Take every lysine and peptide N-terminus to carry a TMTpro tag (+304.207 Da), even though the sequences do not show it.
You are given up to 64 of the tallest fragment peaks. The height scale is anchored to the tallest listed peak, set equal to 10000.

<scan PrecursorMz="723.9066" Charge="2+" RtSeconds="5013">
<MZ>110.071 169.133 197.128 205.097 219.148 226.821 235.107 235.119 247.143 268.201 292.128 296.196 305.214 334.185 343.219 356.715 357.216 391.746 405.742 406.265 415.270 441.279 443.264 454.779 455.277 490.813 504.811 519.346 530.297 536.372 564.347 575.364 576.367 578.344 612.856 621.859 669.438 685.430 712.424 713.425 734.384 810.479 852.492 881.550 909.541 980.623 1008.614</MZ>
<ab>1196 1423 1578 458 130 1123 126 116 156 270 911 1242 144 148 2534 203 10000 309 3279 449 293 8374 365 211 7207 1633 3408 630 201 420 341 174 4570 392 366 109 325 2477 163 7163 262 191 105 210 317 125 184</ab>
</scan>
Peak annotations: 110.07 = Imm-H, 169.13 = internal PV-CO, 197.13 = internal PV, 205.10 = y1, 219.15 = internal VF-CO, 235.11 = internal FS, 235.12 = internal HP, 247.14 = internal VF, 292.13 = y2, 296.20 = internal PVV, 305.21 = tag ion, 334.19 = internal HPV, 405.74 = b5^2, 406.27 = b1, 443.26 = internal PVVF, 455.28 = b6^2, 504.81 = b7^2, 519.35 = b2, 530.30 = internal PVVFS, 576.37 = b3, 578.34 = b8^2, 612.86 = b9-H2O^2, 621.86 = b9^2, 685.43 = a4, 713.43 = b4, 734.38 = y6, 810.48 = b5, 881.55 = a6, 909.54 = b6, 980.62 = a7, 1008.61 = b7
Peptide: TLGHPVVFSW
Confidence in the match: confident, 99%
Alternative assignments: none
Modifications: only the fixed ones | Chemical formula: C64[13C]7H104N14[15N]2O16 | Bonds covered: 9 of 9 | Organism: Bdellovibrio bacteriovorus | Order not shown by the fragments: none

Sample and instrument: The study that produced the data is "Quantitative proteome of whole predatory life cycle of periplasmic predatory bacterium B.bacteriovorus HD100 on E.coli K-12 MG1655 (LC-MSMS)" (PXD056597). Species sampled: Bdellovibrio bacteriovorus HD100. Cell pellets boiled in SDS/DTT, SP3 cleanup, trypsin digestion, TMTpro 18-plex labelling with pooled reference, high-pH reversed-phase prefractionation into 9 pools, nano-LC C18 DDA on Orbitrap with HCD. The sample: strain: HD100 and K-12 MG1655; material: cell pellet; genotype: wild type; medium: Ca/HEPES buffer. Proteolytic enzyme: trypsin. Instrument: Orbitrap Fusion Lumos.